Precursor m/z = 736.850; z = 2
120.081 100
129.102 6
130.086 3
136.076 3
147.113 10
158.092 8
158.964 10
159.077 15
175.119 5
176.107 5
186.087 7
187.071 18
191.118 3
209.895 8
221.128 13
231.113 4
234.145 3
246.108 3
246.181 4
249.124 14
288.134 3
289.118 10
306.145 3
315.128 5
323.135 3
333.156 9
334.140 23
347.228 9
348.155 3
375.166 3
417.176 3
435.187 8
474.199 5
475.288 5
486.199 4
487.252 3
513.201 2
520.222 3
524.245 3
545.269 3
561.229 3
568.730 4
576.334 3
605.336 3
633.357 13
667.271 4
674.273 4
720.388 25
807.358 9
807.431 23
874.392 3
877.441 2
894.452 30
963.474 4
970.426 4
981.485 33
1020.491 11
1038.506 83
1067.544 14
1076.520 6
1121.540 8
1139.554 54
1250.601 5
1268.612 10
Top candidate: N(deam)AFTGSSSSGTQTVK [high, 98%]
Chemical formula: C60H97N17O26
Monoisotopic mass: 1471.6791 Da
Cleavages seen: 12 of 14
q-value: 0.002
Source protein: Uncharacterized protein (NVIE_027290, A0A060HPE4)
Observed mass: 1471.685 Da
Residues whose order the peaks leave open: N1-A2
Assignments: 120.08 imm(F); 129.10 y1-H2O+; 130.09 y1-NH3+; 147.11 y1+; 159.08 a2+; 187.07 b2+; 221.13 int FT-CO; 231.11 int FT-H2O; 246.11 int TGS; 246.18 y2+; 249.12 int FT; 306.15 a3+; 334.14 b3+; 347.23 y3+; 417.18 b4-H2O+; 435.19 b4+; 474.20 b5-H2O+; 475.29 y4+; 561.23 b6-H2O+; 576.33 y5+; 633.36 y6+; 720.39 y7+; 894.45 y9+; 963.47 y10-H2O+; 981.49 y10+; 1020.49 y11-H2O+; 1038.51 y11+; 1121.54 y12-H2O+; 1139.55 y12+; 1268.61 y13-H2O+

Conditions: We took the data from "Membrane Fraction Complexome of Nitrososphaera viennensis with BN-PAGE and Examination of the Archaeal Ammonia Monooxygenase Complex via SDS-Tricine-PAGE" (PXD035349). Sampled organism(s): Nitrososphaera viennensis EN76. Experimental condition: strain: EN76; material: membrane fraction; medium: freshwater medium with ammonium chloride and pyruvate; setting: continuous bioreactor culture; extract: n-dodecyl-beta-D-maltoside solubilised membrane proteins, gel bands. Protease: trypsin. Mass spectrometer: Q Exactive HF. Peaks come from MaxQuant's processed lists, in which most multiply charged fragments are given as 1+.